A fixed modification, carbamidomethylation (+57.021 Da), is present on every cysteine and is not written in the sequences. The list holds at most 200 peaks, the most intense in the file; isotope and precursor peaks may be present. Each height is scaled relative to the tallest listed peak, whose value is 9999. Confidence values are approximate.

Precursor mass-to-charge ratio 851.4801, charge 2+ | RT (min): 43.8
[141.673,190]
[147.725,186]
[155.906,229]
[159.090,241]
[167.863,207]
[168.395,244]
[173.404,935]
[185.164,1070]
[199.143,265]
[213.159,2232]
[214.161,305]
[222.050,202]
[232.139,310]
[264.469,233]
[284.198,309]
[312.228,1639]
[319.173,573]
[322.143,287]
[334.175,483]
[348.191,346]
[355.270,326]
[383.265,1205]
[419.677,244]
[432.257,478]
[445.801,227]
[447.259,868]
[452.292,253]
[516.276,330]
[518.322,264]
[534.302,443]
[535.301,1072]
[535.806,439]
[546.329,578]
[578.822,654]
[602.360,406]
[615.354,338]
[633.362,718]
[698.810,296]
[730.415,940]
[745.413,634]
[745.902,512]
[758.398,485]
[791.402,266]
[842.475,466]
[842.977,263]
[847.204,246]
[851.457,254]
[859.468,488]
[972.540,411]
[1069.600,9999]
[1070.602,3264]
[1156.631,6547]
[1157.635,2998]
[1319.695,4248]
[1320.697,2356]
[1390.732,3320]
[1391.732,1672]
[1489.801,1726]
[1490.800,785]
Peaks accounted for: 1069.600 y_10; 1156.631 y_11; 1319.695 y_12; 1390.732 y_13; 1070.602 y_10 iso1; 1157.635 y_11 iso1; 1320.697 y_12 iso1; 213.159 b_2; 1489.801 y_14; 1391.732 y_13 iso1; 312.228 b_3; 383.265 b_4; 535.301 y_10++; 185.164 a_2; 730.415 b_7; 1490.800 y_14 iso1; 633.362 b_6; 578.822 y_11++; 546.329 b_5; 319.173 y_3; 859.468 y_8; 334.175 internal VAY; 432.257 y_4; 842.475 precursor-H2O++; 535.806 y_10++ iso1; 972.540 b_9; 602.360 y_6; 615.354 b_6-H2O; 355.270 a_4; 232.139 y_2; 284.198 internal GLL; 214.161 b_2 iso1; 322.143 internal AYS; 199.143 internal VV; 842.977 precursor-H2O++ iso1
Candidate: LVVAYSPLEQGLLSGR
Confidence in the match: confident
Calculated monoisotopic mass: 1700.9461 Da; Mass error: -0.3 ppm; Explained intensity: 86%; Cleavages seen: 12 of 15; From protein: General stress protein 69 (yhdN1, A0A0D8FYZ2); Location: 192-207; Species: Ferrimicrobium acidiphilum; Neutral mass: 1700.946 Da; Order taken from the database: L1-V2, G11-L12, G15-R16

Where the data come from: The sample was prepared from Ferrimicrobium acidiphilum DSM 19497. The sample: strain: DSM 19497; material: cells. Digestion: trypsin. The spectra come from Orbitrap Fusion, and fragmentation was by HCD.